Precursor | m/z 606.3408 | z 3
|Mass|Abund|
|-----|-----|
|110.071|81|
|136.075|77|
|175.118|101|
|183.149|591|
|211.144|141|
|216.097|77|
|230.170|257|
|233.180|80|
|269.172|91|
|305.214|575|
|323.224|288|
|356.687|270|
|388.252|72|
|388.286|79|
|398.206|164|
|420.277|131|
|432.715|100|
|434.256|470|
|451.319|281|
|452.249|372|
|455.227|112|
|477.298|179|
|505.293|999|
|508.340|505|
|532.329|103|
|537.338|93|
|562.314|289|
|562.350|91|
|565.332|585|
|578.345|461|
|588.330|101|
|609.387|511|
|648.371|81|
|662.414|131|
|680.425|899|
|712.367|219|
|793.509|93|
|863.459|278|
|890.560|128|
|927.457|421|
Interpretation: [TMTpro]-M[Oxidation]IM[Oxidation]TNPIATGK[TMTpro]
Reliability: almost certain, 99%
Modifications: a TMTpro tag on the N-terminus, oxidation on M1, oxidation on M3 and a TMTpro tag on K11
Protein match: LIM and cysteine-rich domains protein 1 (LMCD1, Q9NZU5)
Position in protein: 99-109
Protein's organism: Homo sapiens
Neutral mass: 1816.001 Da
Order taken from the database: T4-N5
Interpreted peaks:
y1	451.319
y2	508.340
y3	609.387
y4	680.425
y5	793.509
y6	890.560
b1	452.249
b2	565.332
b3	712.367
b5	927.457
y4-H2O	662.414
y5-H2O++	388.252
b3-CH4SO	648.371
b5-CH4SO	863.459
a2	537.338
int(PI-CO)	183.149
int(PI)	211.144
int(TN)	216.097
whole tag	305.214

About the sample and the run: The sample was taken from Homo sapiens. The digestion used trypsin. The fragmentation method was HCD, and the measurements were made on Orbitrap Exploris 480.